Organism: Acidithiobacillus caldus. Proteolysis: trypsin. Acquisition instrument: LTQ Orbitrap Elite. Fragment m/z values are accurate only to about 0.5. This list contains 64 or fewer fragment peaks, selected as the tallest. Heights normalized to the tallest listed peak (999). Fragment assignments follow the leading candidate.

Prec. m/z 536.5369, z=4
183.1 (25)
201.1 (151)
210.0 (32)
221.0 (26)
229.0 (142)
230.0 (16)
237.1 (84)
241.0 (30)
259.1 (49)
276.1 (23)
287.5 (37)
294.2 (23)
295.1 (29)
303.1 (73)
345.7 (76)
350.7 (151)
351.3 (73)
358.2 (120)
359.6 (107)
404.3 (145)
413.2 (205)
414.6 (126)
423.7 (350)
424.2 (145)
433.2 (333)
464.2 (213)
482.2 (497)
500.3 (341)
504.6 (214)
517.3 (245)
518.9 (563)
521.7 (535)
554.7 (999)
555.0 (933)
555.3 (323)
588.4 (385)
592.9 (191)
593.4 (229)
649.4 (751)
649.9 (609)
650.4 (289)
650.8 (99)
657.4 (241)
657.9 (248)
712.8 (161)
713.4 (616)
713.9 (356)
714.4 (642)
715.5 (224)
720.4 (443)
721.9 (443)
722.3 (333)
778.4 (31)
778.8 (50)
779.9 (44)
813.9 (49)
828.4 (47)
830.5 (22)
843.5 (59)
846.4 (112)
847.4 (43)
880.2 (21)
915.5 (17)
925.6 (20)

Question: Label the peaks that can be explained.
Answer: {"259.1": "y4++", "303.1": "y2", "351.3": "y6++", "359.6": "b7++", "404.3": "y3", "423.7": "b9++", "464.2": "b5-H2O", "482.2": "b5", "517.3": "y4", "521.7": "y15+++", "554.7": "y16+++", "588.4": "y5", "592.9": "b13++", "649.4": "y12++", "657.4": "b14++", "712.8": "b15-H2O++", "713.4": "y14++", "721.9": "b15++", "778.4": "b16++", "813.9": "b17++", "828.4": "b9-H2O", "830.5": "y7", "846.4": "b9", "847.4": "b9 isotope"}

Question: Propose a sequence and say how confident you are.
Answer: AGTHDVHGAPLGAEEIALTRK, 99%

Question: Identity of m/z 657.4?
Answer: The signal at m/z 657.4 is annotated b14++: the first 14 residues (AGTHDVHGAPLGAE), charge 2+.

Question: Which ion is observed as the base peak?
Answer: The signal at m/z 554.7 corresponds to y16+++, namely the last 16 residues (VHGAPLGAEEIALTRK), charge 3+.

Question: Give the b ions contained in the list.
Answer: b5, b7, b9, b13, b14, b15, b16 and b17.